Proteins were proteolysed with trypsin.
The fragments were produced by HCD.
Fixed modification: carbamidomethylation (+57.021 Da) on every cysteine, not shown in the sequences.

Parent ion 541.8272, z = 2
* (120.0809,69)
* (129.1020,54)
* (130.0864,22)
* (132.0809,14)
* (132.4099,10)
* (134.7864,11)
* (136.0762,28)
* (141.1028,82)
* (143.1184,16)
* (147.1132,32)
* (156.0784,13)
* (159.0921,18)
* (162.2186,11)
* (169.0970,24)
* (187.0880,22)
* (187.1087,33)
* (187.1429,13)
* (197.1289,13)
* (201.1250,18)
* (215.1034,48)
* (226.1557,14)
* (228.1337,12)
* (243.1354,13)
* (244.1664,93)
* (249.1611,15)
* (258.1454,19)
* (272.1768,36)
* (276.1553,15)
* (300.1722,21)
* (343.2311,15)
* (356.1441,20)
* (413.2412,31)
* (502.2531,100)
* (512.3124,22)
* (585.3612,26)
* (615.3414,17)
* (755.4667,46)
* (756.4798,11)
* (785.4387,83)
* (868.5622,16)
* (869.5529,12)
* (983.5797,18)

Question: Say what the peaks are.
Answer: 147.1132 = y1, 244.1664 = y2, 343.2311 = y3, 585.3612 = y5, 755.4667 = y7, 983.5797 = y9, 215.1034 = b2, 129.1020 = y1-H2O, 130.0864 = y1-NH3, 226.1557 = y2-H2O, 187.1087 = a2, 413.2412 = int. GIIE

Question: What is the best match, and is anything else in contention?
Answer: VDLGIIEVPK
Certainty: confident, 99%

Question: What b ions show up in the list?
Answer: b2.